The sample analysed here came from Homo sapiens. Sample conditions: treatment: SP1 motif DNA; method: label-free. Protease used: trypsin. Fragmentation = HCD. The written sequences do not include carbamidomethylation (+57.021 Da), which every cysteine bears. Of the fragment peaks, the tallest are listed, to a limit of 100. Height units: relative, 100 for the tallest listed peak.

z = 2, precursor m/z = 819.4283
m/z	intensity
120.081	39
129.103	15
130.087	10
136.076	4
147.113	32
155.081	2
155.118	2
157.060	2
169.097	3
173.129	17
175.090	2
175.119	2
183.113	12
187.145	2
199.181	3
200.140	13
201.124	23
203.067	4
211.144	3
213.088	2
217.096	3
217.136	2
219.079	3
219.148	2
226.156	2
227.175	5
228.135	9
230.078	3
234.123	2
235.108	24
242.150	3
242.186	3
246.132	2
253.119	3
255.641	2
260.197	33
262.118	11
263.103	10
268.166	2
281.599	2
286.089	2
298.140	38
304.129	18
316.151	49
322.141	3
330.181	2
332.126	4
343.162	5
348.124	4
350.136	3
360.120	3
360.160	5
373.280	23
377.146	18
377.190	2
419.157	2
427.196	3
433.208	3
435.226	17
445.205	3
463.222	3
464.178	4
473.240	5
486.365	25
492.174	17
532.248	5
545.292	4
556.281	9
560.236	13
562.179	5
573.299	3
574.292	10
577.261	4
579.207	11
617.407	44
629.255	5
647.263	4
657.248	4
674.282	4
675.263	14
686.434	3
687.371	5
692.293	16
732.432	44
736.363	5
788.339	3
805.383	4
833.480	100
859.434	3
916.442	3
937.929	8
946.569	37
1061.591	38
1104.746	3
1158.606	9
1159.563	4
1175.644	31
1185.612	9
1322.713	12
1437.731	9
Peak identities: y1 (147.113), y2 (260.197), y3 (373.280), y4 (486.365), y5 (617.407), y6 (732.432), y7 (833.480), y8 (946.569), y9 (1061.591), y10 (1175.644), y11 (1322.713), y12 (1437.731), b2 (201.124), b3 (316.151), b4 (463.222), b5 (577.261), b6 (692.293), b7 (805.383), y1-H2O (129.103), y1-NH3 (130.087), y2-H2O (242.186), y10-NH3 (1158.606), b2-H2O (183.113), b3-H2O (298.140), b4-H2O (445.205), b5-NH3 (560.236), b6-H2O (674.282), b6-NH3 (675.263), b7-NH3 (788.339), a2 (173.129), a4 (435.226), LL-CO internal (199.181), SD internal (203.067), LL internal (227.175), ND internal (230.078), FN-CO internal (234.123), DF-CO internal (235.108), FN internal (262.118), DF internal (263.103), SDF-H2O internal (332.126), NDI internal (343.162), TN[Deamidated]M internal (348.124), SDF internal (350.136), N[Deamidated]ML internal (360.160), DFN internal (377.146), SDFN internal (464.178), N[Deamidated]MLL internal (473.240), DFND internal (492.174), immonium F (120.081)
Ranked matches:
- LSDFNDITN[Deamidated]MLLLK, probability 99%
Chemical formula: C73H120N16O24S
Precursor error: +2.3 ppm
Species: Homo sapiens
Observed mass: 1636.842 Da
Residues the ladder does not order: L1-S2